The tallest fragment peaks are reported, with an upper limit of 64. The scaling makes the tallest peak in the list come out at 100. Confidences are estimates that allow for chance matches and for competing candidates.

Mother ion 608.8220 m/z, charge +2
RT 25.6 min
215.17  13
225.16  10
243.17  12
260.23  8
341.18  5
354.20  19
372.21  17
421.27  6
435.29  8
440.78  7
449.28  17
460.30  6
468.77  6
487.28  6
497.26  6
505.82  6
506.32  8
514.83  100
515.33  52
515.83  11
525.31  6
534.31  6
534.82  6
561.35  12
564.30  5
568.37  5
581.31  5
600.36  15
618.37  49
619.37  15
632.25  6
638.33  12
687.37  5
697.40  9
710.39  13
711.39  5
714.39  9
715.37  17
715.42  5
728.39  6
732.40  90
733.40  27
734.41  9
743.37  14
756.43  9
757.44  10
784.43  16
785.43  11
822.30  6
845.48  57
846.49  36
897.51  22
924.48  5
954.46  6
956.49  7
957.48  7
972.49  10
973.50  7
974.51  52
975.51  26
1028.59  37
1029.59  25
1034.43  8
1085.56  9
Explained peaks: 260.23 y(2) +KL, 460.30 y(4) +EA, 561.35 y(5) +T, 618.37 y(6) +G, 732.40 y(7) +N, 845.48 y(8) +L, 974.51 y(9) +E, 243.17 b(2) +EL, 372.21 b(3) +E, 757.44 b(7), 1085.56 b(10) +EAK, 714.39 y(7)-18, 715.37 y(7)-17, 956.49 y(9)-18, 225.16 b(2)-18, 354.20 b(3)-18, 581.31 b(5)-18, 638.33 b(6)-18, 215.17 a(2), 619.37 y(6)+i, 733.40 y(7)+i, 846.49 y(8)+i, 975.51 y(9)+i
Best match: ELELNGTEAKL (confidence 0.99)
Mods: none
Formula: C52H89N13O20
Error: -4.3 ppm
Explained intensity: 50%
Source protein: Complement component 1 Q subcomponent-binding protein, mitochondrial (C1QBP, Q07021)
Protein positions: 110-120
Neutral mass: 1215.629 Da
Order not shown by the fragments: E1-L2, E8-A9

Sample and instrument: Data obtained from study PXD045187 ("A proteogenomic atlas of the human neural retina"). Sampled organism(s): Homo sapiens. Retina homogenised, reduced/alkylated, in-solution digestion with trypsin, chymotrypsin or LysC+AspN; Evosep One C18 (30 samples/day), timsTOF Pro 2, positive mode dda-PASEF. Cleaved with chymotrypsin. The instrument in this experiment was timsTOF Pro 2. MS2 resolution: low (0.5 m/z tolerance).